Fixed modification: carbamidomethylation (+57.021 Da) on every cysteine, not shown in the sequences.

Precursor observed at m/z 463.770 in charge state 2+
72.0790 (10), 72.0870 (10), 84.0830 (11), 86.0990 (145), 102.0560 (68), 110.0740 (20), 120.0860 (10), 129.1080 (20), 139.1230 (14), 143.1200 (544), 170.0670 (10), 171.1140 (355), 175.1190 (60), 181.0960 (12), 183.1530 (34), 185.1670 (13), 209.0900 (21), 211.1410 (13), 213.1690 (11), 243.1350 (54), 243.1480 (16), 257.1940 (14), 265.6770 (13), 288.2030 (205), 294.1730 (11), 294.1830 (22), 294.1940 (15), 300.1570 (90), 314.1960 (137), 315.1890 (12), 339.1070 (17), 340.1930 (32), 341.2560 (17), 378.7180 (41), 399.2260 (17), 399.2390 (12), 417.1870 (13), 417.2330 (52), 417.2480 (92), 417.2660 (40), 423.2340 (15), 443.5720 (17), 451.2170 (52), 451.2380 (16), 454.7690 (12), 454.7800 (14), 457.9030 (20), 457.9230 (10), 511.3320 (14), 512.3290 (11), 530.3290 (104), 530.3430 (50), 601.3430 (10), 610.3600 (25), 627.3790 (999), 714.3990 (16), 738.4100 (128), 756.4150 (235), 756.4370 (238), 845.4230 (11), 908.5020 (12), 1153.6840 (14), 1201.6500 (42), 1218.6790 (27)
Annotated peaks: 175.1190 is y1 +R, 288.2030 is y2 +L, 417.2480 is y3 +E, 530.3290 is y4 +L, 627.3790 is y5 +P, 314.1960 is y5^2+, 756.4150 is y6 +E, 378.7180 is y6^2+, 171.1140 is b2 +GI, 300.1570 is b3 +E, 399.2390 is y3-H2O, 512.3290 is y4-H2O, 610.3600 is y5-NH3, 738.4100 is y6-H2O, 143.1200 is a2, 454.7690 is p-H2O^2+, 243.1350 is int IE, 86.0990 is Imm-L/I, 102.0560 is Imm-E
Top hit: GIEPLELR
Probability correct: 99%
Lower-ranked matches: n/a
Formula: C41H71N11O13; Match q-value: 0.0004; Protein match: MIO-dependent tyrosine 2,3-aminomutase (Q8GMG0); Residues: 189-196; Measured neutral mass: 925.525 Da; Order not fixed by the main ion series: G1-I2

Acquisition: Material from Streptomyces globisporus was analysed. The proteins had been digested by trypsin. Note that the instrument was TripleTOF 5600.